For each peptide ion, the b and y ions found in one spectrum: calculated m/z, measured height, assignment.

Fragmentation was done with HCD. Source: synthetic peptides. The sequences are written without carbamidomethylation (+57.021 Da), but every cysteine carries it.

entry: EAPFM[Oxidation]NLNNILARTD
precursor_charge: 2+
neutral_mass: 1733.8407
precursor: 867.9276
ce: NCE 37
mz: [134.045,201.087,235.092,298.140,391.194,445.208,462.231,575.315,688.399,719.361,767.888,802.442,916.485,1029.569,1143.612,1273.625,1290.647,1437.715]
h: [1.0,10.0,7.0,4.0,35.0,5.0,70.0,77.0,29.0,2.0,5.0,38.0,100.0,42.0,74.0,3.0,12.0,5.0]
assignment: ["y1","b2","y2","b3","y3","b4","y4","y5","y6","y12(2+)","y13(2+)","y7","y8","y9","y10","b11","y11","y12"]

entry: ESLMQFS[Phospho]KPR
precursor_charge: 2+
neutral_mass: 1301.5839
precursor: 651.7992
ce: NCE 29
mz: [175.119,217.082,272.172,330.166,400.267,461.206,487.220,543.762,567.265,587.278,589.265,714.333,842.392,973.432]
h: [19.0,37.0,100.0,72.0,31.0,20.0,36.0,29.0,24.0,26.0,14.0,22.0,18.0,45.0]
assignment: ["y1","b2","y2","b3","y3","b4","y7(2+)","y8(2+)","y4","y9(2+)","b5","y5","y6","y7"]

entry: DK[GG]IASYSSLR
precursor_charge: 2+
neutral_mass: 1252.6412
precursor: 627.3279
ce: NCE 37
mz: [175.119,288.203,358.172,375.235,462.267,471.256,542.293,625.330,712.362,783.400,896.484]
h: [12.0,2.0,11.0,3.0,8.0,9.0,2.0,12.0,36.0,100.0,72.0]
assignment: ["y1","y2","b2","y3","y4","b3","b4","y5","y6","y7","y8"]

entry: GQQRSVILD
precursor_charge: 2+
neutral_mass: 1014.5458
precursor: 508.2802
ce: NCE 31
mz: [134.045,186.087,247.129,328.677,360.213,385.219,470.247,557.279,656.347,702.414,769.432,830.473,882.516]
h: [7.0,5.0,43.0,7.0,2.0,7.0,4.0,3.0,37.0,2.0,100.0,6.0,7.0]
assignment: ["y1","b2","y2","b6(2+)","y3","b7(2+)","b4","b5","b6","y6","b7","y7","b8"]

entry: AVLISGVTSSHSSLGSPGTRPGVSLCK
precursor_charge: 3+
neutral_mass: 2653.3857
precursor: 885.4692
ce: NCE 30
mz: [147.113,171.113,284.197,307.143,397.281,484.313,507.260,541.334,586.316,640.403,658.343,758.401,760.402,801.917,870.446,913.963,957.479,1008.002,1057.537,1074.572,1086.047,1129.563,1171.625,1186.105,1242.647,1254.647,1258.657,1315.679,1515.795,1602.827]
h: [5.3,29.8,64.9,8.5,8.5,4.3,4.3,2.1,7.4,2.1,2.1,2.1,6.4,4.3,13.8,7.4,14.9,50.0,7.4,2.1,39.4,100.0,13.8,34.0,18.1,5.3,4.3,7.4,5.3,2.1]
assignment: ["y1","b2","b3","y2","b4","b5","y4","b6","y11(2+)","b7","y13(2+)","y15(2+)","y7","y16(2+)","y17(2+)","y18(2+)","y19(2+)","y20(2+)","y21(2+)","y10","y22(2+)","y23(2+)","y11","y24(2+)","y25(2+)","b26(2+)","y12","y13","y15","y16"]